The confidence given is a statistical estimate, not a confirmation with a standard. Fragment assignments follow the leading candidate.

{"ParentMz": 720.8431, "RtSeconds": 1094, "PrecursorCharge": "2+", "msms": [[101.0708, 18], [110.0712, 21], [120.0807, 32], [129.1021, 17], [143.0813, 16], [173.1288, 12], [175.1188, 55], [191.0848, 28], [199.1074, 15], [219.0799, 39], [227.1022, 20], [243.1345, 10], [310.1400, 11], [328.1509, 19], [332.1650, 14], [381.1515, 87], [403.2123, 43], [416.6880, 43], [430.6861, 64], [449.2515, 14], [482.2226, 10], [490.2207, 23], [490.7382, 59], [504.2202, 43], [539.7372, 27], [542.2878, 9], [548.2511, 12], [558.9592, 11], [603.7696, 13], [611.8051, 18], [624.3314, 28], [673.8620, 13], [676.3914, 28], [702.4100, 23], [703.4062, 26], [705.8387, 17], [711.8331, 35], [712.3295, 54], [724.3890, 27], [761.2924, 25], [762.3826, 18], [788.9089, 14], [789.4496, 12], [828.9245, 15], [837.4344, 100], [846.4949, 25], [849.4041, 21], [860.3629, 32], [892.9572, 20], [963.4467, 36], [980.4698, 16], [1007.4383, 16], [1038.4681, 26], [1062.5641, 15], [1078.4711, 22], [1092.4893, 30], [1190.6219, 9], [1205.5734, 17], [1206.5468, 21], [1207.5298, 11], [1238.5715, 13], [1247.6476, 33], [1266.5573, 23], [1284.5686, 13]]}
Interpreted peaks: {"490.7382": "y8++", "175.1188": "y1", "712.3295": "parent-NH3++", "403.2123": "y3", "219.0799": "b2", "963.4467": "y8-NH3", "711.8331": "parent-H2O++", "1092.4893": "y9-NH3", "191.0848": "a2", "1038.4681": "b9", "1266.5573": "b11", "849.4041": "y7-NH3", "762.3826": "y6-NH3", "611.8051": "y10++", "1205.5734": "y10-NH3", "980.4698": "y8", "332.1650": "b3", "1238.5715": "a11", "482.2226": "y8-NH3++", "542.2878": "y4-NH3"}
Likeliest peptide: AM(ox)LENSGYRPMR (60%); SMLENSGYRPMR (10%)
More than one sequence is compatible with the scan.
Neutral mass: 1439.672 Da

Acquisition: The sample under study is from Akkermansia muciniphila ATCC BAA-835. The sample: strain: MucT (ATCC BAA-835); material: cells; medium: basal medium; treatment: vehicle control; time: 21 h. The digestion used trypsin. Setup: Orbitrap Exploris 480, HCD.